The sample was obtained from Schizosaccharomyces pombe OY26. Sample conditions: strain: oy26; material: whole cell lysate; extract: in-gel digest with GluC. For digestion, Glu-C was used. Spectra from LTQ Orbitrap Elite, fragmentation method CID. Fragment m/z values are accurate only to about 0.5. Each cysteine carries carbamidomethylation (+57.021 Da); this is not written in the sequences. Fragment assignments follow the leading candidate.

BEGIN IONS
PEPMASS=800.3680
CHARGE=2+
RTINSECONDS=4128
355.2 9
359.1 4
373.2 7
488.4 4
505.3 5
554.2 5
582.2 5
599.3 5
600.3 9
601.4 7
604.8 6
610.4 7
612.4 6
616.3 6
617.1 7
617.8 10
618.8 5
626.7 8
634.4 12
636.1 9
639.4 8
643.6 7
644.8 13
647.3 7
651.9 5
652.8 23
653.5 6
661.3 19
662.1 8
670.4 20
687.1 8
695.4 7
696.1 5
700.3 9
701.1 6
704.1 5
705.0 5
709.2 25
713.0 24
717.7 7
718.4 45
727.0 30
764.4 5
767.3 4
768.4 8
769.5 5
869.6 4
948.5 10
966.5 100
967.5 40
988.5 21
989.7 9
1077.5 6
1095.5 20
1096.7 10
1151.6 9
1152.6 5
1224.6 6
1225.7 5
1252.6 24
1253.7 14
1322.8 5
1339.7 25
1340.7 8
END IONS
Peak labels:
- b3-NH3, 359.1
- b4-NH3, 488.4
- b4, 505.3
- y5, 612.4
- b5-H2O, 616.3
- b5, 634.4
- y12 2+ or b12 2+, 727.0
- y6, 768.4
- y6 M+1, 769.5
- y7, 869.6
- y8-H2O, 948.5
- y8, 966.5
- y8 M+1, 967.5
- b8, 988.5
- b8 M+1, 989.7
- y9-H2O, 1077.5
- y9, 1095.5
- y9 M+1, 1096.7
- b9, 1151.6
- b9 M+1, 1152.6
- b10, 1252.6
- b10 M+1, 1253.7
- b11, 1339.7
- b11 M+1, 1340.7
Best candidate: FNNEEPTRYTSLE
Posterior probability: 99%
Not ruled out: -
PTMs: none
Mass error: +0.1 ppm
Explained intensity: 50%
Backbone bonds with an ion: 8 of 12
Neutral mass: 1598.721 Da